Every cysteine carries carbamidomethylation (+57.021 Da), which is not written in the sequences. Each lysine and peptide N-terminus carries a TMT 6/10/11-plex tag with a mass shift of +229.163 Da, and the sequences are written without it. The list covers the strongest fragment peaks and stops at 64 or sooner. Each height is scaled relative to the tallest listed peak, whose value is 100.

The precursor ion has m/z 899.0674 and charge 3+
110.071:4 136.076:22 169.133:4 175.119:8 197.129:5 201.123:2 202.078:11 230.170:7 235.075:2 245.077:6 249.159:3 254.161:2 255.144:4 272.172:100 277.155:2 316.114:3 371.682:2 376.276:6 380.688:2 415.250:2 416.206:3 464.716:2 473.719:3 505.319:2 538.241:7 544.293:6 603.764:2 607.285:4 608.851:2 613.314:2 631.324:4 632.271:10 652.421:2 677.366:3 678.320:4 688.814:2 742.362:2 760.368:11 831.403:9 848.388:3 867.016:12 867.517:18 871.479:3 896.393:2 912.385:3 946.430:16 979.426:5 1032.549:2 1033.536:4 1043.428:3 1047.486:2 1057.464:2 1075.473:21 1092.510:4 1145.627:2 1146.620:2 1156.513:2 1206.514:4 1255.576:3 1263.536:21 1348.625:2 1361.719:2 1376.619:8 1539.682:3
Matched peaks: 272.172: y2 | 136.076: Imm-Y | 1075.473: b8 | 1263.536: b10 | 946.430: b7 | 760.368: b5 | 831.403: b6 | 175.119: y1 | 1376.619: b11 | 230.170: whole tag | 544.293: b3 | 245.077: internal DE | 979.426: y9-CH4SO | 1206.514: b9 | 1092.510: y10-CH4SO | 631.324: b4 | 678.320: y6 | 607.285: y5 | 255.144: y2-NH3 | 249.159: internal LY-CO | 1539.682: b12 | 1043.428: y9 | 316.114: internal EAD | 1255.576: y11-CH4SO | 277.155: internal LY | 896.393: y8 | 1057.464: b8-H2O | 254.161: y2-H2O | 235.075: internal M[Oxidation]S | 1156.513: y10 | 1348.625: a11 | 613.314: b4-H2O | 415.250: b2 | 1047.486: a8 | 742.362: b5-H2O
Possible identities:
  GQESEADEMGLYLM[Oxidation]SMAGYDPR (prob. 0.60)
  GQESEADEMGLYLMSM[Oxidation]AGYDPR (prob. 0.40)
These differ only in where the modification sits.
Precursor neutral mass: 2694.180 Da

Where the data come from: The sample is from Chryseobacterium sp. P567. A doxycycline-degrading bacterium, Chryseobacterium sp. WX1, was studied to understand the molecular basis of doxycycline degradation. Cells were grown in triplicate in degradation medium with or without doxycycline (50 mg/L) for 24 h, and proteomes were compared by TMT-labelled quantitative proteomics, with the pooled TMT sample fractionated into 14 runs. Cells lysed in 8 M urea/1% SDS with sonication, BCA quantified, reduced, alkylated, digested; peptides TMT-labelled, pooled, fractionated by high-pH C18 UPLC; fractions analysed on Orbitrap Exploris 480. Digest: trypsin. Fragment spectra were generated by HCD and measured on Orbitrap Exploris 480.